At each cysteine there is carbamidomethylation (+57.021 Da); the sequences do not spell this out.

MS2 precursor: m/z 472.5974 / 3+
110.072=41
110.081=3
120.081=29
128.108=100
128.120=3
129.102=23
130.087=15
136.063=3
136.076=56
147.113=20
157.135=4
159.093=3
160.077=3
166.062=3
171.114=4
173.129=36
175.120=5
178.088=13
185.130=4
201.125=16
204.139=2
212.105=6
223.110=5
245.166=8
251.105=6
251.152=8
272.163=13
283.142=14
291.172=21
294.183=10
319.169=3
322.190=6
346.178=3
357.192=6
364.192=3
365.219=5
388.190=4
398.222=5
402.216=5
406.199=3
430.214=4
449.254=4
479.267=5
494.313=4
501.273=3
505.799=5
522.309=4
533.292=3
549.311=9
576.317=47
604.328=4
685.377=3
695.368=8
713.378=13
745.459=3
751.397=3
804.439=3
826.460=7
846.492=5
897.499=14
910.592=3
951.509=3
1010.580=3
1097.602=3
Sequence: (ac)-LYSLALHPNAFK
Confidence: 85%
Modifications: acetylation on the N-terminus
Calculated monoisotopic mass: 1414.7609 Da
Precursor mass error: +6.7 ppm
Intensity explained: 83%
Cleavages seen: 10 of 11
Protein's organism: Homo sapiens
Residues the ladder does not order: L1-Y2
Fragment ions: Imm-H at 110.072; Imm-F at 120.081; a1 at 128.108; y1-18 at 129.102; y1-17 at 130.087; Imm-Y at 136.076; y1 at 147.113; internal-LA-28 at 157.135; internal-SL-28 at 173.129; internal-LA at 185.130; internal-SL at 201.125; internal-PN at 212.105; internal-YS-28 at 223.110; internal-YS at 251.105; internal-LH at 251.152; internal-SLA at 272.163; internal-PNA at 283.142; a2 at 291.172; y2 at 294.183; b2 at 319.169; internal-ALH at 322.190; y6^2+ at 357.192; y3 at 365.219; b3-18 at 388.190; b3 at 406.199; internal-PNAF at 430.214; y8^2+ at 449.254; y4 at 479.267; b4-18 at 501.273; y9^2+ at 505.799; y10^2+ at 549.311; y5 at 576.317; y6 at 713.378; y7 at 826.460; y8 at 897.499; y9 at 1010.580

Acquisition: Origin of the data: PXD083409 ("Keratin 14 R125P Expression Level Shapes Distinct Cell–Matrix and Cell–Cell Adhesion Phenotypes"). The sample analysed here came from Homo sapiens. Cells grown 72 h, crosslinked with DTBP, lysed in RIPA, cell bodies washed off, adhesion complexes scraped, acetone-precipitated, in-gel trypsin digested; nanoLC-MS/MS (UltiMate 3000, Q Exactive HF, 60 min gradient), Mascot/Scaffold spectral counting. Sample conditions: material: integrin adhesion complexes from keratinocytes; time: 72 h culture; extract: DTBP-crosslinked integrin adhesion complex isolation, in-gel trypsin digestion. Digestion of the proteins employed trypsin. These spectra were measured on Q Exactive HF.